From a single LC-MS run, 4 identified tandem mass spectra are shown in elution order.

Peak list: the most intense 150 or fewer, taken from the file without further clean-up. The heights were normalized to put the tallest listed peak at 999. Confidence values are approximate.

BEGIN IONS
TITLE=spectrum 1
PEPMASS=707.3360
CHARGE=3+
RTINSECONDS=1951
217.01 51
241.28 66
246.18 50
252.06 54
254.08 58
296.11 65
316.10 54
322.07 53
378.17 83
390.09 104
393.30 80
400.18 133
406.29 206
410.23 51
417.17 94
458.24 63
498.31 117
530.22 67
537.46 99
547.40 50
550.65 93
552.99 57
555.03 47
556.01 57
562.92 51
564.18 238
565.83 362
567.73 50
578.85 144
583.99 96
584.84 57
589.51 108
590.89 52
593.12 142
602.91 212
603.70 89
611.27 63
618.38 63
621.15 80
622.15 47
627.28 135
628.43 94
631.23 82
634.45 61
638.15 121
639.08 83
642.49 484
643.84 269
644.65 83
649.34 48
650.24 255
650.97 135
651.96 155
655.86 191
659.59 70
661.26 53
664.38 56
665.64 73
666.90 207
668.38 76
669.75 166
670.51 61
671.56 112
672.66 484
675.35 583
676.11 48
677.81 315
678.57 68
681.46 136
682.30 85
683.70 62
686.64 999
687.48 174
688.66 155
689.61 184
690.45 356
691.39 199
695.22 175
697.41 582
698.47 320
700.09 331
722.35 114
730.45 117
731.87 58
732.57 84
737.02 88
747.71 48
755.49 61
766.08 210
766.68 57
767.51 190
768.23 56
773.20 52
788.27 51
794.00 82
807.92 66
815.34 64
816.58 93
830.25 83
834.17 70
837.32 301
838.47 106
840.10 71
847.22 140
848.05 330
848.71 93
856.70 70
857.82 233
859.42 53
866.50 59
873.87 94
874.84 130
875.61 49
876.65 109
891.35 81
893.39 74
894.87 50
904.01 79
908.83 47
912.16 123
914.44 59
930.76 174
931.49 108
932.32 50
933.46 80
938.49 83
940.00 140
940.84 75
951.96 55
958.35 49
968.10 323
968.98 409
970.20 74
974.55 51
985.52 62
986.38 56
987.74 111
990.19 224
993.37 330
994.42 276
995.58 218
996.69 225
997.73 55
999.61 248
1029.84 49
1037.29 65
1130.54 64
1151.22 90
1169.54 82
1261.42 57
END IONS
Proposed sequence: GKLQC[Carbamidomethyl]ANFAHGVAGC[Carbamidomethyl]GTEDK
Est. probability: 0.90
Theoretical neutral mass: 2118.9575 Da | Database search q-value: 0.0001 | Measured neutral mass: 2118.986 Da
Ion assignments:
b10++: 564.18
y11++: 565.83
b12++: 642.49
b13++: 677.81
b14-H2O++: 697.41
y14++: 731.87
y7: 766.08
y15++: 767.51
y8: 837.32
y8 isotope: 838.47
y16++: 847.22
y18++: 968.10
b19++: 987.74
y10: 993.37
y11: 1130.54

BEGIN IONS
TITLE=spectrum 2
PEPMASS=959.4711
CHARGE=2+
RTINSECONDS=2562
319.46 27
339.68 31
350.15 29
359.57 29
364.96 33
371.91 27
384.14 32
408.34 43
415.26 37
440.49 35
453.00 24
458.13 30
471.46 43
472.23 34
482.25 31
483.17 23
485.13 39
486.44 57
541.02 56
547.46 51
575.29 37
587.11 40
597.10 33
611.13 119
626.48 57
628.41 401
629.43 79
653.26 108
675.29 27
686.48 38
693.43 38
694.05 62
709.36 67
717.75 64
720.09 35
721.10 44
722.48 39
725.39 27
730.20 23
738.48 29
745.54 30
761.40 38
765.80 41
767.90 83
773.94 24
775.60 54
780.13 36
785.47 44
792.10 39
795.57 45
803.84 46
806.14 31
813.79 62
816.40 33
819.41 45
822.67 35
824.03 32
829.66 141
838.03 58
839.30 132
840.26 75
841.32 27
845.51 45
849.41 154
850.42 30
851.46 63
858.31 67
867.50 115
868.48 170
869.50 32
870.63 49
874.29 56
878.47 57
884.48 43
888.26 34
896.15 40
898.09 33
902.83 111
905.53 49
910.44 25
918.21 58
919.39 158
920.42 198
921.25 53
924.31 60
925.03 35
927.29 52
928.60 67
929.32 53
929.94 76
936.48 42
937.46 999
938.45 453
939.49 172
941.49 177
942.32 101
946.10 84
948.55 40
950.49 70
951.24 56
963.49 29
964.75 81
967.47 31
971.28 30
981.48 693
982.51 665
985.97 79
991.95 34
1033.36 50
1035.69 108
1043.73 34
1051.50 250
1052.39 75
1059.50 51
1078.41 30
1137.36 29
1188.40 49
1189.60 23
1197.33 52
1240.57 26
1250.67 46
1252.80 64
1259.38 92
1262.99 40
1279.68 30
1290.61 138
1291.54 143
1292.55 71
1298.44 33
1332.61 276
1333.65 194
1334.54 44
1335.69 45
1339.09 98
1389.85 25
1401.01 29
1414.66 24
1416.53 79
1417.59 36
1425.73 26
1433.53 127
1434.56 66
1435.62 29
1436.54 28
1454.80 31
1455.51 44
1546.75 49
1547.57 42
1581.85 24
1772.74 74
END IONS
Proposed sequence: SGVQLTGSHNPPDYNGFK
Est. probability: 0.99
Theoretical neutral mass: 1916.9017 Da | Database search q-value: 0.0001 | Measured neutral mass: 1916.928 Da
Ion assignments:
y5: 628.41
y5 isotope: 629.43
y6-H2O: 725.39
b9-H2O: 849.41
b9: 867.50
y8-H2O: 919.39
y8-NH3: 920.42
y8-NH3 isotope: 921.25
y8: 937.46
y8 isotope: 938.45
b10-H2O: 963.49
b10: 981.48
y9: 1051.50
y9 isotope: 1052.39
b13: 1290.61
y12: 1332.61
y12 isotope: 1333.65
y13: 1433.53
y13 isotope: 1434.56
y14: 1546.75
y14 isotope: 1547.57

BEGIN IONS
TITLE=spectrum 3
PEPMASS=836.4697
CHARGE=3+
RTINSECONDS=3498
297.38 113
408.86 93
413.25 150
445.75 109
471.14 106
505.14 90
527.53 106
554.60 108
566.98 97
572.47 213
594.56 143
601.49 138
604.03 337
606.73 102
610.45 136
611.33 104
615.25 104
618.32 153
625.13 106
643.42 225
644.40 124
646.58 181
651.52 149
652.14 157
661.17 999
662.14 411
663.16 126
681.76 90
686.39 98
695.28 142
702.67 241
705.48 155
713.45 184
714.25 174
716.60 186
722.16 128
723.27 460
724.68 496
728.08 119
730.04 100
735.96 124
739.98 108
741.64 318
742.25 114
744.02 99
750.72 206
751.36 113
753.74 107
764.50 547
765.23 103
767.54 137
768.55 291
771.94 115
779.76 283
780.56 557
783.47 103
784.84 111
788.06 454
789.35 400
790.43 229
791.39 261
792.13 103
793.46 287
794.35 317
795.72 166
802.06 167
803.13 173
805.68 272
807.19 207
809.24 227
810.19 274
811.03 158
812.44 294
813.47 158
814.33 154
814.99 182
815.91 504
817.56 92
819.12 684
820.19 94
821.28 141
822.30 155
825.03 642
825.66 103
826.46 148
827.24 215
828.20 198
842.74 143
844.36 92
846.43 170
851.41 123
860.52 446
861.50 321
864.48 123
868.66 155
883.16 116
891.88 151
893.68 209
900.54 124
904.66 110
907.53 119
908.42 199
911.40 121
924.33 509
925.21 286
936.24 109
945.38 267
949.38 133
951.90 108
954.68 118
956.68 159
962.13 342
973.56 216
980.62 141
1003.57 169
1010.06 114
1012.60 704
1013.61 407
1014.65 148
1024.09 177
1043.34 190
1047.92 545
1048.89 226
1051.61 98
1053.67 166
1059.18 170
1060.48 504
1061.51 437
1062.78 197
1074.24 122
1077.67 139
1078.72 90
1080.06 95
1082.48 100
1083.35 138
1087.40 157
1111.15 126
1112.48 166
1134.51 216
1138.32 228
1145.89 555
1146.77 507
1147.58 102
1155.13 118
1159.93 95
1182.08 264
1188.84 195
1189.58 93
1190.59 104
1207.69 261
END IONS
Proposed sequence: GIDKATHAIVAELKSLAKPC[Carbamidomethyl]ADAK
Est. probability: 0.99
Theoretical neutral mass: 2506.3577 Da | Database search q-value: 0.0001 | Measured neutral mass: 2506.387 Da
Ion assignments:
b12++: 604.03
y12++ or b13-H2O++: 651.52
y6: 661.17
y6 isotope: 662.14
b7: 723.27
b14++: 724.68
y21+++: 741.64
y14++: 751.36
b23+++: 788.06
y7: 789.35
y7 isotope: 790.43
b8: 794.35
b9: 907.53
b18++: 924.33
y20++: 1047.92
y10: 1060.48
b22++: 1145.89

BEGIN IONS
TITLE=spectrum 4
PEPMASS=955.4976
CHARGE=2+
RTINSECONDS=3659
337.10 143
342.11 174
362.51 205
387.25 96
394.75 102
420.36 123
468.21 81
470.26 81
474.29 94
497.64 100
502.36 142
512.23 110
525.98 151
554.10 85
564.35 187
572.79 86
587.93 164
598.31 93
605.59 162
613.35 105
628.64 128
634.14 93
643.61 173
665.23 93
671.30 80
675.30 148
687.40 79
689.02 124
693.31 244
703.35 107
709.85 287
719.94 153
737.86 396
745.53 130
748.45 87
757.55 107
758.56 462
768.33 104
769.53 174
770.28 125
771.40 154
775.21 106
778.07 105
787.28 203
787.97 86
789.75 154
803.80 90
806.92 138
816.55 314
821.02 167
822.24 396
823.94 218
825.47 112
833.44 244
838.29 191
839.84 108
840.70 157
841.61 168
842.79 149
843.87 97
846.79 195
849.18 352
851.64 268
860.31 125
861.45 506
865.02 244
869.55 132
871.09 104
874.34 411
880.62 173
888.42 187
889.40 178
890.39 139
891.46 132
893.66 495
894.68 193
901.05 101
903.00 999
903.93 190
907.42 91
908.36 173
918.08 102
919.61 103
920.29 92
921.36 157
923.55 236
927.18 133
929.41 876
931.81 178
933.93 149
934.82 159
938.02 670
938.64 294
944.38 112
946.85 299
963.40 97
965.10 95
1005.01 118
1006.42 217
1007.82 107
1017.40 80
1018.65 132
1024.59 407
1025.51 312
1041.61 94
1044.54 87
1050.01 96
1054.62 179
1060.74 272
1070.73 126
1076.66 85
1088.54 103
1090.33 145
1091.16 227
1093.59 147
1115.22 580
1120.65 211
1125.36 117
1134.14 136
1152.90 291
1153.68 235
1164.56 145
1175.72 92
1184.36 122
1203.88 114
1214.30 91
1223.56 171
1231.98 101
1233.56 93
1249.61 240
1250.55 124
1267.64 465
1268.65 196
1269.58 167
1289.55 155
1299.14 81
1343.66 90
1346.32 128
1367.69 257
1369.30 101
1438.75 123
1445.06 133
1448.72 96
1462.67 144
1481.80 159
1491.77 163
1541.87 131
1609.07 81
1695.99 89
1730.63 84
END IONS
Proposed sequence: TLEEAVDKMAEYQVGVK
Est. probability: 0.90
Theoretical neutral mass: 1908.9503 Da | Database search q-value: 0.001 | Measured neutral mass: 1908.981 Da
Ion assignments:
y6: 693.31
b7: 758.56
y7: 822.24
y8: 893.66
y8 isotope: 894.68
b9: 1017.40
y9: 1024.59
y9 isotope: 1025.51
b10: 1088.54
y11: 1267.64
y11 isotope: 1268.65
b13-NH3: 1491.77
y15: 1695.99

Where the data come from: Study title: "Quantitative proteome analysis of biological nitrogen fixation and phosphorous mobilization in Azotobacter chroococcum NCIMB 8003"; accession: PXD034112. Recorded for this sample: organism: Azotobacter chroococcum; strain: NCIMB 8003; material: cells. The protein sample was treated with trypsin for digestion. Acquisition: CID on Orbitrap Fusion. Fragments were measured at unit resolution, so match them within 0.5 m/z.